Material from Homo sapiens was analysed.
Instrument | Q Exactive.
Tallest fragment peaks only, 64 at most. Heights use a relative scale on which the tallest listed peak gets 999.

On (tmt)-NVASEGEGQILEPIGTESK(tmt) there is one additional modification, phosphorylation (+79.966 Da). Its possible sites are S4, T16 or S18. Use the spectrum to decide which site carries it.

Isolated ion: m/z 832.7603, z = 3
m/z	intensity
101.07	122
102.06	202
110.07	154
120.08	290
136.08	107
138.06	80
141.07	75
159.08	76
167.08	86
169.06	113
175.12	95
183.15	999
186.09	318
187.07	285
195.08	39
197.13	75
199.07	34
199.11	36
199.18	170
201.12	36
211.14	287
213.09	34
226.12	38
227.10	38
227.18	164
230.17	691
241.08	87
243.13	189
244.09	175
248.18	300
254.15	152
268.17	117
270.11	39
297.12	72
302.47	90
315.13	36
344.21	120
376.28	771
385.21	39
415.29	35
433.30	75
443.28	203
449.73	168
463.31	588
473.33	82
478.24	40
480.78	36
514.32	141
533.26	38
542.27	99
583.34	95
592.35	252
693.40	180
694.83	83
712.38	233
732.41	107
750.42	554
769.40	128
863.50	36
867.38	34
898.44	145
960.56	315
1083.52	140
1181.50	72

Localization to S4 is in line with y4 at 693.40, y5 at 750.42 and y7 at 960.56; localization to T16 is not. y2 at 463.31, y5 at 750.42 and y7 at 960.56: consistent with S4, not with S18. (tmt)-NVAS(ph)EGEGQILEPIGTESK(tmt), modified at S4.

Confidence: firm, 99%
Fragment ions:
  376.28 y1
  230.17 tag ion
  463.31 y2
  750.42 y5
  960.56 y7
  592.35 y3
  712.38 b5-H3PO4
  443.28 b2
  102.06 imm(E)
  693.40 y4
  244.09 int GEG
  898.44 b7-H3PO4
  514.32 b3
  1083.52 b9-H3PO4
  769.40 b6-H3PO4
  101.07 imm(Q)
  344.21 b1
  268.17 int PIG
  732.41 y5-H2O
  583.34 b4-H3PO4
  297.12 int EGQ-H2O
  1181.50 b9
  315.13 int EGQ
  480.78 y7^2+
  863.50 y6
  415.29 a2
  867.38 b6